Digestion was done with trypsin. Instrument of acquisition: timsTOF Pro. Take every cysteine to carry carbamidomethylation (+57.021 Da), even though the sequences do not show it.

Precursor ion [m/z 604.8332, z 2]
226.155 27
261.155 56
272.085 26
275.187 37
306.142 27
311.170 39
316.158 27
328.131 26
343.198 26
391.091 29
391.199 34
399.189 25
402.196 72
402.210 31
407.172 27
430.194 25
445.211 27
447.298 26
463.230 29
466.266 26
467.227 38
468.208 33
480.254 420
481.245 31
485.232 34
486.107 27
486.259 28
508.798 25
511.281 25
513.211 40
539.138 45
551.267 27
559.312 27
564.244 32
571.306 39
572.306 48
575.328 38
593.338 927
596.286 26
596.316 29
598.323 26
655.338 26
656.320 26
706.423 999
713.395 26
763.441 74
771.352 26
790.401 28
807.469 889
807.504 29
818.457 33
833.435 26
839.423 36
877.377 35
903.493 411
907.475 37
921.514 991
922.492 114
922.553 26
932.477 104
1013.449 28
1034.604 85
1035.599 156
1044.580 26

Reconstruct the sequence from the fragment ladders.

The precursor at m/z 604.8332 with charge 2+ has a neutral mass of 1207.652 Da.

The y ions, taken from the C-terminus, build up from water plus a proton (19.018):
y? 480.254: +461.236 = unidentified residues
y? 593.338: +113.084 = L/I
y? 706.423: +113.085 = L/I
y? 807.469: +101.046 = T
y? 921.514: +114.045 = N
y? 1034.604: +113.090 = L/I
From the last y ion to the intact peptide (MH+): 174.06 = possibly S + S

So far the sequence reads {174.06}LNTLL{461.236}, with masses in place of the unread parts. Leu and Ile weigh the same, so both are written L.

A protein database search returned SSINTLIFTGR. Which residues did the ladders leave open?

174.06 = SS (calculated 174.064)
461.236 = FTGR (calculated 461.239)
The peptide's calculated mass is 1207.656 Da.

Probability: 0.99
What each peak is:
480.254: y4
593.338: y5
706.423: y6
807.469: y7
921.514: y8
1034.604: y9
402.196: b4
316.158: y3-NH3
463.230: y4-NH3
575.328: y5-H2O
903.493: y8-H2O
508.798: y9-H2O²⁺
485.232: b5-H2O
598.323: b6-H2O
596.316: parent-NH3²⁺
306.142: int FTG